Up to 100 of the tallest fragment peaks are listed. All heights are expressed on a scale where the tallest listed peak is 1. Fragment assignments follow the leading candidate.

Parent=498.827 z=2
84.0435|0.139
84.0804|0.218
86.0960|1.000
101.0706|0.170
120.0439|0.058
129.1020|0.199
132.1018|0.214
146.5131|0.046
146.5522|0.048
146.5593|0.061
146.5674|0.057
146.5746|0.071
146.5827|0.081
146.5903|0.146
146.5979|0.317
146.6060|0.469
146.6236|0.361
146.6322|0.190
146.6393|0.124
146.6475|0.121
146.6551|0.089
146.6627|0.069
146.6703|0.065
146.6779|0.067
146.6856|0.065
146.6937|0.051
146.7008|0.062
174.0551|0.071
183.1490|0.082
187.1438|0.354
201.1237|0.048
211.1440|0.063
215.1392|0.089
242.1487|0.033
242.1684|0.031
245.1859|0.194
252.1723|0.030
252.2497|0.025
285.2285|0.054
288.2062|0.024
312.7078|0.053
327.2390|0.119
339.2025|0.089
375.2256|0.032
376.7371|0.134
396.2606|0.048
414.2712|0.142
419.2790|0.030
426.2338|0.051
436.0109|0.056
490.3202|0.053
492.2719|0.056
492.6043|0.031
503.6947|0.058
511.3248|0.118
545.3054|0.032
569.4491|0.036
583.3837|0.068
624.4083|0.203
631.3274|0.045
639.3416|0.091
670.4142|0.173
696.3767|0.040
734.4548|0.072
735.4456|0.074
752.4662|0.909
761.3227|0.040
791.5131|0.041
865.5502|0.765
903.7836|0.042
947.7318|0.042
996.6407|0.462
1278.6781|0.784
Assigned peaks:
- 132.1018: y1 +L
- 245.1859: y2 +L
- 583.3837: y5 +PLQ
- 670.4142: y6 +S
- 327.2390: b3 +KVV
- 414.2712: b4 +S
- 511.3248: b5 +P
- 624.4083: b6 +L
- 312.7078: b6++
- 752.4662: b7 +Q
- 376.7371: b7++
- 865.5502: b8 +L
- 211.1440: b2-NH3
- 396.2606: b4-H2O
- 734.4548: b7-H2O
- 735.4456: b7-NH3
- 996.6407: parent
- 242.1487: internal LQ
- 339.2025: internal PLQ
- 426.2338: internal SPLQ
- 84.0435: Imm-Q-NH3
- 84.0804: Imm-K-NH3
- 86.0960: Imm-L/I
- 101.0706: Imm-Q
Candidate: KVVSPLQLL
Est. probability: 0.99
Other candidates: -
Mods: none; Molecular formula: C47H85N11O12; Intensity explained: 52%; Cleavages seen: 6 of 8; Source protein: Glucocorticoid modulatory element-binding protein 2 (GMEB2, Q9UKD1); Protein positions: 470-478; Neutral mass: 995.639 Da; Order not fixed by the main ion series: K1-V3

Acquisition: Source organism: Homo sapiens. Experimental condition: run type: fraction series; strain: SK-N-MC expressing HLA-A*02:01; material: cells; health: Ewing sarcoma; treatment: untreated; extract: HLA class I peptides (bb7.2 immunoprecipitation); fraction: 9. Keep in mind that nobody digested this sample with a protease before measuring it. Instrument used: Orbitrap Fusion.